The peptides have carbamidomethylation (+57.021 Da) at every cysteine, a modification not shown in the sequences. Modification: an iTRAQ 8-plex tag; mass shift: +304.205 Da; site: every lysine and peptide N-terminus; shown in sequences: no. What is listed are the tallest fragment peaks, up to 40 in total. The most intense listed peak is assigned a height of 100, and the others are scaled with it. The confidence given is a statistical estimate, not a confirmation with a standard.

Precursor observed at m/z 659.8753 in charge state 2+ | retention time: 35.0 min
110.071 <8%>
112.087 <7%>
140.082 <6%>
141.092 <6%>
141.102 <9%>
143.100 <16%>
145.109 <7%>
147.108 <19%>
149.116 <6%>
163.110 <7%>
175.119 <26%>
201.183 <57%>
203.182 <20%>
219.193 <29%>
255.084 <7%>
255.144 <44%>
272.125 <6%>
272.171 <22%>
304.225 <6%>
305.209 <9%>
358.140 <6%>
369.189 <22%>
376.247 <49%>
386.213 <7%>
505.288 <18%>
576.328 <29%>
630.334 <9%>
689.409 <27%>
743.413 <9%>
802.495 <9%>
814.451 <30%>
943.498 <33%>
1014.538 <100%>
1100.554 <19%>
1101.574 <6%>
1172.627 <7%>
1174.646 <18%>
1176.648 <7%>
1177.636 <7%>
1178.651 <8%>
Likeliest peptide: AEAILMNPR
Posterior probability: 99%
Chemical formula: C50[13C]7H99N16[15N]O16S | Explained intensity: 47% | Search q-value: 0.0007 | Source protein: Clathrin heavy chain (PCOR1329_LOCUS42518, A0ABN9TVQ9) | Observed mass: 1317.736 Da
Matched peaks: 112.087 -> imm R-NH3; 175.119 -> y1; 255.144 -> y2-NH3; 272.171 -> y2; 305.209 -> cleaved tag; 369.189 -> y3-NH3; 376.247 -> b1; 386.213 -> y3; 505.288 -> b2; 576.328 -> b3; 630.334 -> y5; 689.409 -> b4; 743.413 -> y6; 802.495 -> b5; 814.451 -> y7; 943.498 -> y8

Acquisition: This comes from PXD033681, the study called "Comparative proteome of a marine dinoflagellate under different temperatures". Source species: Prorocentrum donghaiense. Conditions of this sample: material: cells; medium: K medium in filtered seawater (30 psu); itraq mix: 19, 22, 25 and 28 °C, two biological replicates each. Digested with trypsin. MS/MS on Q Exactive, fragmentation by HCD.